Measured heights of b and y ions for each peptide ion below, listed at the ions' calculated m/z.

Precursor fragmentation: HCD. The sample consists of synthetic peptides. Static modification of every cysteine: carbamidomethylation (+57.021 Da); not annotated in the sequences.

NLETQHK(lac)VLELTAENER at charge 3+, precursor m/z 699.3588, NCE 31
m/z:175.119 | intensity:45 | ann:y(1); m/z:228.134 | intensity:69 | ann:b(2);
m/z:304.162 | intensity:6 | ann:y(2); m/z:309.646 | intensity:1 | ann:y(5)++;
m/z:357.177 | intensity:28 | ann:b(3); m/z:360.170 | intensity:12 | ann:y(6)++;
m/z:362.175 | intensity:3 | ann:b(6)++; m/z:416.712 | intensity:5 | ann:y(7)++;
m/z:418.204 | intensity:27 | ann:y(3); m/z:462.233 | intensity:18 | ann:b(7)++;
m/z:511.767 | intensity:7 | ann:b(8)++; m/z:547.247 | intensity:41 | ann:y(4);
m/z:568.309 | intensity:28 | ann:b(9)++; m/z:618.284 | intensity:88 | ann:y(5);
m/z:632.830 | intensity:10 | ann:b(10)++; m/z:719.332 | intensity:100 | ann:y(6);
m/z:723.342 | intensity:5 | ann:b(6); m/z:755.897 | intensity:11 | ann:y(12)++;
m/z:832.416 | intensity:60 | ann:y(7); m/z:870.450 | intensity:24 | ann:y(14)++;
m/z:923.458 | intensity:27 | ann:b(7); m/z:934.971 | intensity:33 | ann:y(15)++;
m/z:961.458 | intensity:35 | ann:y(8); m/z:991.513 | intensity:6 | ann:y(16)++;
m/z:1022.527 | intensity:36 | ann:b(8); m/z:1074.543 | intensity:21 | ann:y(9);
m/z:1135.611 | intensity:6 | ann:b(9); m/z:1173.611 | intensity:15 | ann:y(10);
m/z:1264.653 | intensity:17 | ann:b(10); m/z:1373.727 | intensity:2 | ann:y(11);
m/z:1377.737 | intensity:1 | ann:b(11); m/z:1510.786 | intensity:2 | ann:y(12)

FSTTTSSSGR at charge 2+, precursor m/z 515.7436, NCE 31
m/z:175.119 | intensity:84 | ann:y(1); m/z:232.140 | intensity:18 | ann:y(2);
m/z:235.108 | intensity:62 | ann:b(2); m/z:297.646 | intensity:5 | ann:y(6)++;
m/z:319.172 | intensity:17 | ann:y(3); m/z:348.170 | intensity:18 | ann:y(7)++;
m/z:406.204 | intensity:37 | ann:y(4); m/z:437.203 | intensity:14 | ann:b(4);
m/z:442.209 | intensity:27 | ann:y(9)++; m/z:493.237 | intensity:91 | ann:y(5);
m/z:538.251 | intensity:1 | ann:b(5); m/z:594.284 | intensity:100 | ann:y(6);
m/z:695.332 | intensity:85 | ann:y(7); m/z:712.315 | intensity:1 | ann:b(7);
m/z:796.380 | intensity:96 | ann:y(8); m/z:883.412 | intensity:51 | ann:y(9)

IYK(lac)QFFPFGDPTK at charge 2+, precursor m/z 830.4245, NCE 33
m/z:147.113 | intensity:11 | ann:y(1); m/z:248.160 | intensity:6 | ann:y(2);
m/z:277.155 | intensity:9 | ann:b(2); m/z:345.213 | intensity:63 | ann:y(3);
m/z:460.240 | intensity:7 | ann:y(4); m/z:477.271 | intensity:27 | ann:b(3);
m/z:517.262 | intensity:14 | ann:y(5); m/z:605.329 | intensity:4 | ann:b(4);
m/z:664.330 | intensity:6 | ann:y(6); m/z:761.383 | intensity:100 | ann:y(7);
m/z:908.451 | intensity:45 | ann:y(8); m/z:1055.520 | intensity:49 | ann:y(9);
m/z:1183.578 | intensity:25 | ann:y(10); m/z:1383.694 | intensity:20 | ann:y(11)

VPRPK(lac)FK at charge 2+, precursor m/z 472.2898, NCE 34
m/z:147.113 | intensity:3 | ann:y(1); m/z:197.128 | intensity:18 | ann:b(2);
m/z:294.181 | intensity:2 | ann:y(2); m/z:325.703 | intensity:24 | ann:b(5)++;
m/z:374.229 | intensity:29 | ann:y(5)++; m/z:422.756 | intensity:13 | ann:y(6)++;
m/z:494.297 | intensity:1 | ann:y(3); m/z:591.350 | intensity:3 | ann:y(4);
m/z:650.398 | intensity:39 | ann:b(5); m/z:747.451 | intensity:100 | ann:y(5);
m/z:844.504 | intensity:3 | ann:y(6)